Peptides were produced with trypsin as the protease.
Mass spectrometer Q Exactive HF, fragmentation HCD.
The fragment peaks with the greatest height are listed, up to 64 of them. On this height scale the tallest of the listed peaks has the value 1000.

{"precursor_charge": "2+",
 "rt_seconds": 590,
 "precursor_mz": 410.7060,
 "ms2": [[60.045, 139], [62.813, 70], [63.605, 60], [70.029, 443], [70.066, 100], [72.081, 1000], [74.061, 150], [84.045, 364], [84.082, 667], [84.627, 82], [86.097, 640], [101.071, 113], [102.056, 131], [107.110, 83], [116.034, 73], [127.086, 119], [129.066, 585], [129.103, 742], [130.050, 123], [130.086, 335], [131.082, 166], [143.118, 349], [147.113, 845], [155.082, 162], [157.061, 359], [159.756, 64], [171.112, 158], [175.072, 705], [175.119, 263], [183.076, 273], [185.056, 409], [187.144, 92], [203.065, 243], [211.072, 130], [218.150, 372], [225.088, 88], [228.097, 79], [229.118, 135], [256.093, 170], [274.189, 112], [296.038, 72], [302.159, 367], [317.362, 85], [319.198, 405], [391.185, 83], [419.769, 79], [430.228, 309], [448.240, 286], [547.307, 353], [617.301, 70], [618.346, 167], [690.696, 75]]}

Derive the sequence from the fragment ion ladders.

Precursor m/z 410.7060, charge 2+, neutral mass 819.397 Da.

Take water plus a proton (19.018) as the start and read the y series from the C-terminus:
y1 147.113: +128.095 = K
y2 218.150: +71.037 = A
y3 319.198: +101.048 = T
y4 448.240: +129.042 = E
y5 547.307: +99.067 = V
y6 618.346: +71.039 = A
Going from the last y ion to the whole peptide (MH+): 202.06 = possibly A + M, or C + V, or D + S (order not shown)

Putting the steps together: {202.06}AVETAK. This is not a full sequence.

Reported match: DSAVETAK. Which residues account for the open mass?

Gap 202.06 -> DS (202.059)
The whole peptide comes to 819.397 Da, against 819.397 measured.

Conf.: 99%
Peak assignments:
  60.05 S immonium
  72.08 V immonium
  74.06 T immonium
  84.05 E-H2O immonium
  84.08 K-NH3 immonium
  102.06 E immonium
  129.10 y1-H2O+
  130.09 y1-NH3+
  143.12 internal AV-CO
  147.11 y1+
  171.11 internal AV
  175.07 a2+
  185.06 b2-H2O+
  203.07 b2+
  218.15 y2+
  229.12 internal VE
  256.09 b3-H2O+
  319.20 y3+
  430.23 y4-H2O+
  448.24 y4+
  547.31 y5+
  618.35 y6+